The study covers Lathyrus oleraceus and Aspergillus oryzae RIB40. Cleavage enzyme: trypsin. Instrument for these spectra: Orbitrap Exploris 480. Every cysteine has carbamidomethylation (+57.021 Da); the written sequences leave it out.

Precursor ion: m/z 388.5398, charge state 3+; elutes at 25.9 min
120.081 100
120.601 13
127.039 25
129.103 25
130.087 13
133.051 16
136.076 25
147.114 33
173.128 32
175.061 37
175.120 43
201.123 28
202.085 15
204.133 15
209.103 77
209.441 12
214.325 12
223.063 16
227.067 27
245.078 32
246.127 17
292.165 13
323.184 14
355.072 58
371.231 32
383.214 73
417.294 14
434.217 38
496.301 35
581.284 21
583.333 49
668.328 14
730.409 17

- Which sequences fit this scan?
  1. HAPQFSIAHR [99%]

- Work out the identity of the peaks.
  120.081 -> F immonium | 173.128 -> int(SI-CO) | 175.120 -> y1 | 201.123 -> int(SI) | 209.103 -> b2 | 292.165 -> y5 2+ | 383.214 -> y3 | 434.217 -> b4 | 496.301 -> y4 | 581.284 -> b5 | 583.333 -> y5 | 668.328 -> b6 | 730.409 -> y6

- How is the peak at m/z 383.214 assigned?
  At m/z 383.214 the ion is y3, which denotes the last 3 residues (AHR), charge 1+.

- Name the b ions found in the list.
  b2, b4, b5 and b6.

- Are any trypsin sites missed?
  No, none.